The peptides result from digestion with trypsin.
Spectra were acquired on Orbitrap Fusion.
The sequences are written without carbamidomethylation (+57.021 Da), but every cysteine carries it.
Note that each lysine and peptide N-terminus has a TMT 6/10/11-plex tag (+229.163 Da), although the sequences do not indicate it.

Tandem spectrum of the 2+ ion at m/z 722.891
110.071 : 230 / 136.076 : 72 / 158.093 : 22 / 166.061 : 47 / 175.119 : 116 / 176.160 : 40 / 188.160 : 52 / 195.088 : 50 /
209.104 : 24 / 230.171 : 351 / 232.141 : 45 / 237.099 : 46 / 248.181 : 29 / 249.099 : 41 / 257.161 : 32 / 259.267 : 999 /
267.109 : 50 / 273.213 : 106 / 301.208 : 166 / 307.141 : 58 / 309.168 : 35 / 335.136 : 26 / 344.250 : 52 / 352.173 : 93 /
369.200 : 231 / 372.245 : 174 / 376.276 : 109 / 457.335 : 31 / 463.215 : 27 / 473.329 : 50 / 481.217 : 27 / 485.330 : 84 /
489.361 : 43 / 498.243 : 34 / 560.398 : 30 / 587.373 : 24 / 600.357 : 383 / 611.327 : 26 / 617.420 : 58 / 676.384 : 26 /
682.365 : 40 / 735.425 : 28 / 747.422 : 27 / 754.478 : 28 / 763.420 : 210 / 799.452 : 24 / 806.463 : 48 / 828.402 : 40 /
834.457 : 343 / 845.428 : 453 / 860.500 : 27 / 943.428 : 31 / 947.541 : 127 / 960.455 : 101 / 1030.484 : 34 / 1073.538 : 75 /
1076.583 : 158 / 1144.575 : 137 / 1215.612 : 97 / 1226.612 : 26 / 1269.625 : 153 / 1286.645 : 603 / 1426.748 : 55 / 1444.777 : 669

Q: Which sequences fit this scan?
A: {"AAIDYAIEHGR": "firm, 99%"}

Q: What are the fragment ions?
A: 175.119 = y1, 232.141 = y2, 369.200 = y3, 498.243 = y4, 611.327 = y5, 682.365 = y6, 845.428 = y7, 960.455 = y8, 1073.538 = y9, 1144.575 = y10, 301.208 = b1, 372.245 = b2, 485.330 = b3, 600.357 = b4, 763.420 = b5, 834.457 = b6, 947.541 = b7, 1076.583 = b8, 158.093 = y1-NH3, 352.173 = y3-NH3, 481.217 = y4-NH3, 828.402 = y7-NH3, 943.428 = y8-NH3, 273.213 = a1, 344.250 = a2, 457.335 = a3, 735.425 = a5, 806.463 = a6, 1444.777 = parent, 195.088 = int HG, 249.099 = int EH-H2O, 267.109 = int EH, 110.071 = Imm-H, 136.076 = Imm-Y, 230.171 = intact tag

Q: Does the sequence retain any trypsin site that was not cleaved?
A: The peptide contains none.

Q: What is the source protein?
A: Isocitrate dehydrogenase [NADP] (icd, P39126), residues 203 to 213.